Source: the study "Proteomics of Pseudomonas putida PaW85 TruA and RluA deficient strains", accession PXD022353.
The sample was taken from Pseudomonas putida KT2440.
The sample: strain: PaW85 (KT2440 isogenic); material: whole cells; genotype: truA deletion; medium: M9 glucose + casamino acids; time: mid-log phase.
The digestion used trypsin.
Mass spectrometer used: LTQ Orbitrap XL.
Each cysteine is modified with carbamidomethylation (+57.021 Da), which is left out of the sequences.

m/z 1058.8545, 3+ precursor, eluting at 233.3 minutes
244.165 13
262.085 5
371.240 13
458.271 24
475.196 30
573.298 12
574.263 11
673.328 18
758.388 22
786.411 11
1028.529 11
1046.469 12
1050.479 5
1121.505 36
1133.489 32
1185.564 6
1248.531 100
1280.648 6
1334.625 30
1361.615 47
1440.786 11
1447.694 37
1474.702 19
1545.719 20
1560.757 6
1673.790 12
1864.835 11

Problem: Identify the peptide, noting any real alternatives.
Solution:
#1 TCNVVVLLSGSGSNLQALIDSCQGQDSPVR - very high, 99%

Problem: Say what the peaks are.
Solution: 262.085 (b2), 371.240 (y3), 458.271 (y4), 475.196 (b4), 573.298 (y5), 574.263 (b5), 673.328 (b6), 758.388 (y7), 786.411 (b7), 1046.469 (y9), 1133.489 (y10), 1248.531 (y11), 1361.615 (y12), 1474.702 (y13), 1545.719 (y14), 1673.790 (y15)

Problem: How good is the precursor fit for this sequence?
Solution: Calculation gives m/z 1058.8554, hence an error of -0.9 ppm.

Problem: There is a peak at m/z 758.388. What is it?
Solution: m/z 758.388, ion y7, the last 7 residues (GQDSPVR), charge 1+.

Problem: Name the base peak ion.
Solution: The peak at m/z 1248.531 comes from y11, that is, the last 11 residues (DSCQGQDSPVR), charge 1+.

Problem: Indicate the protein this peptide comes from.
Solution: Phosphoribosylglycinamide formyltransferase (purN, Q88MB0), residues 5 to 34.